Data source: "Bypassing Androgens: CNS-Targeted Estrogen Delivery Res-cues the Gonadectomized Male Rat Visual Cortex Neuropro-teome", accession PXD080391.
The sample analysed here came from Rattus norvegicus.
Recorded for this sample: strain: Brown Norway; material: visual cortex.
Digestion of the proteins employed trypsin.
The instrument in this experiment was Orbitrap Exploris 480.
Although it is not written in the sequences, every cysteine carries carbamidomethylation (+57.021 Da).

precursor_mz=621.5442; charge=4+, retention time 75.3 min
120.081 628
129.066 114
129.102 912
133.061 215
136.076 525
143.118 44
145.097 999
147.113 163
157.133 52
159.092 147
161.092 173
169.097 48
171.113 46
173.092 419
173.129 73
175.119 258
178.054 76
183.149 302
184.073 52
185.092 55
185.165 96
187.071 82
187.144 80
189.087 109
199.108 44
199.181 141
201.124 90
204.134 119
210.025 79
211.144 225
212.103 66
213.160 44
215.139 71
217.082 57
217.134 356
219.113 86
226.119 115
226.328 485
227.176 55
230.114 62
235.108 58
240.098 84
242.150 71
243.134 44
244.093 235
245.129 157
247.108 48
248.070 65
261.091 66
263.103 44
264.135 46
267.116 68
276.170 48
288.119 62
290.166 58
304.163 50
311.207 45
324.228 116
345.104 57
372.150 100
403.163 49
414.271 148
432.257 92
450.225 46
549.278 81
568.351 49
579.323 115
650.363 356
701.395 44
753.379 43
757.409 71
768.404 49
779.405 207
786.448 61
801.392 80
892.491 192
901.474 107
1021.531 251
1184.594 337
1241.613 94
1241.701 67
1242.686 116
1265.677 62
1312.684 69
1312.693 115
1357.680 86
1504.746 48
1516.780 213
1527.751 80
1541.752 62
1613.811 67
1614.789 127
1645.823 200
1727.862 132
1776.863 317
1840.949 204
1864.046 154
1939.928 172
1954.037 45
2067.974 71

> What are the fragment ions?
120.081 Imm-F
136.076 Imm-Y
145.097 a2
173.092 b2
175.119 y1
187.071 int AD
215.139 int EL-CO
219.113 int AF
243.134 int EL
244.093 int DQ
261.091 int ME
276.170 int FK
288.119 b3
290.166 y4++
304.163 y2
372.150 int DQQ
432.257 y3
549.278 y13+++
579.323 y4
650.363 y5
779.405 y6
892.491 y7
1021.531 y8
1184.594 y9
1312.693 y10
1516.780 y12
1645.823 y13
1776.863 y14
1939.928 y15
2067.974 y16

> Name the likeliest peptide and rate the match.
1. TADQQYMEGFKYELEAFKER	confident
Another precursor seems to contribute: TSPFPILLSFENHVDSPKQQAK, 4+, precursor 621.58. Ions: y1 147.113, b2 189.087, y7 786.448, y8 901.474, y13 1527.751, y14 1614.789, y15 1727.862, y16 1840.949, y17 1954.037